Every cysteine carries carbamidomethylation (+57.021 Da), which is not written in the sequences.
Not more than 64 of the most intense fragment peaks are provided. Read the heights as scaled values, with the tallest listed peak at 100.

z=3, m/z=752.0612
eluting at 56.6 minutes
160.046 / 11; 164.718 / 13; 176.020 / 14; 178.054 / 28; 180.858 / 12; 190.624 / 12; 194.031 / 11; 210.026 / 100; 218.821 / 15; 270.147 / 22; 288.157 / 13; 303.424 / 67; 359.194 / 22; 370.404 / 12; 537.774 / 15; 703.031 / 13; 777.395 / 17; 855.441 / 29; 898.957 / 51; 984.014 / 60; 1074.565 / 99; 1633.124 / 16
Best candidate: SSIAVSPLCHKPSLPSVSMTR (fairly high)
Mods: only the fixed ones; Molecular formula: C96H164N28O30S2; Matched intensity: 50%; Backbone bonds with an ion: 6 of 20; Order not shown by the fragments: S1-I3, P7-K11, P12-L14, P15-R21
Fragment matches:
160.046 / 11 ?; 164.718 / 13 ?; 176.020 / 14 ?; 178.054 / 28 ?; 180.858 / 12 ?; 190.624 / 12 ?; 194.031 / 11 ?; 210.026 / 100 ?; 218.821 / 15 ?; 270.147 / 22 b3-H2O; 288.157 / 13 b3; 303.424 / 67 ?; 359.194 / 22 b4; 370.404 / 12 ?; 537.774 / 15 y10++; 703.031 / 13 ?; 777.395 / 17 y7; 855.441 / 29 y15++; 898.957 / 51 y16++; 984.014 / 60 y18++; 1074.565 / 99 y10; 1633.124 / 16 ?

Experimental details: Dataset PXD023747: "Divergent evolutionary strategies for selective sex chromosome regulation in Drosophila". Material from Drosophila virilis was analysed. FLAG pull-down; on-bead trypsin digestion, reduction, alkylation, desalting; Ultimate 3000 nanoLC, 15 cm ReproSil C18-AQ column, 50-min acetonitrile gradient; Q Exactive HF, data-dependent top-10 acquisition, label-free. Sample conditions: treatment: FLAG pull-down of MSL2vir-FLAG; extract: anti-FLAG affinity purification, on-bead tryptic digest. The protein sample was treated with trypsin for digestion. Data were collected with HCD fragmentation on Q Exactive HF.